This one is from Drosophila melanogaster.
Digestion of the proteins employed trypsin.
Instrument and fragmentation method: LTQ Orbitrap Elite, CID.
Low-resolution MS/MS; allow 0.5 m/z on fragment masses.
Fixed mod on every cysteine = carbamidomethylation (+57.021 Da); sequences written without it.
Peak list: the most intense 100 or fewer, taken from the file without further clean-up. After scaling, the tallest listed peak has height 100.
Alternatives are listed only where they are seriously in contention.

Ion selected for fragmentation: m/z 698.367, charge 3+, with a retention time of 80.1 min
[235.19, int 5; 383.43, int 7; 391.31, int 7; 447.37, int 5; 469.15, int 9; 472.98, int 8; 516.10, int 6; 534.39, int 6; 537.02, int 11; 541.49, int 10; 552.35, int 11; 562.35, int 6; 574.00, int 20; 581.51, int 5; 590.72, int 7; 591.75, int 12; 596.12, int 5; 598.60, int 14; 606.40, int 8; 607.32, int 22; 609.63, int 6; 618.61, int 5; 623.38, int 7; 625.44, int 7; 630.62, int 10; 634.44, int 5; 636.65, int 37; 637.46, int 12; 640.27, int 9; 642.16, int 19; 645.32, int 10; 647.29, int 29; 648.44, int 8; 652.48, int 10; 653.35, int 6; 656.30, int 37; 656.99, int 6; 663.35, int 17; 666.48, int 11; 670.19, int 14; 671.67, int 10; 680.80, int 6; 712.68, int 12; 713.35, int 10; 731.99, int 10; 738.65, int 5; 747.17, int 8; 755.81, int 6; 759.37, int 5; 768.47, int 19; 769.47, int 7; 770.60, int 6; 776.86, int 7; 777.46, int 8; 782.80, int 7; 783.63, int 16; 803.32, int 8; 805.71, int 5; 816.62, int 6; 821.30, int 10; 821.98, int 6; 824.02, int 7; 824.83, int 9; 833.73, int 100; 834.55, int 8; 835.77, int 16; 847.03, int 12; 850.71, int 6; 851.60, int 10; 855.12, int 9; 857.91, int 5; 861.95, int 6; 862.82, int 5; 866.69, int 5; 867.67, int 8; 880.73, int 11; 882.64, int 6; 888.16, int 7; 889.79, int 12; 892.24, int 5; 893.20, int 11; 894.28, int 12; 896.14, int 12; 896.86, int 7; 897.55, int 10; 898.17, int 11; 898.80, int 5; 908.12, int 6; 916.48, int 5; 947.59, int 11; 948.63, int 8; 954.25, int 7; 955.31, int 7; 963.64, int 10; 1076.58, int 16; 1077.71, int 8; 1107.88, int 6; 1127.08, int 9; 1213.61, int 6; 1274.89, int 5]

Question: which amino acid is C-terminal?
Arginine, written R.

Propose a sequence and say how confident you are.
ADLKLELPHENELTVSER (very strong, 99%)

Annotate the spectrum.
y_7 or y_14++ at 833.73; y_16+++ at 636.65; y_11++ at 656.30; y_10++ at 607.32; b_10++ at 574.00; b_7 at 783.63; y_9 at 1076.58; y_12++ at 712.68; b_8 at 880.73; y_8 at 947.59; b_5 at 541.49; y_15++ at 897.55; b_6-H2O at 652.48; y_8 isotope at 948.63; y_9 isotope at 1077.71; y_16++ at 954.25; y_3 at 391.31; y_10 at 1213.61; y_7-NH3 at 816.62

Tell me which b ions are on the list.
b5, b7, b8 and b10.

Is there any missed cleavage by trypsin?
1 (after K4).

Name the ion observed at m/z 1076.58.
For m/z 1076.58, the assignment is y_9: the last 9 residues (ENELTVSER), charge 1+.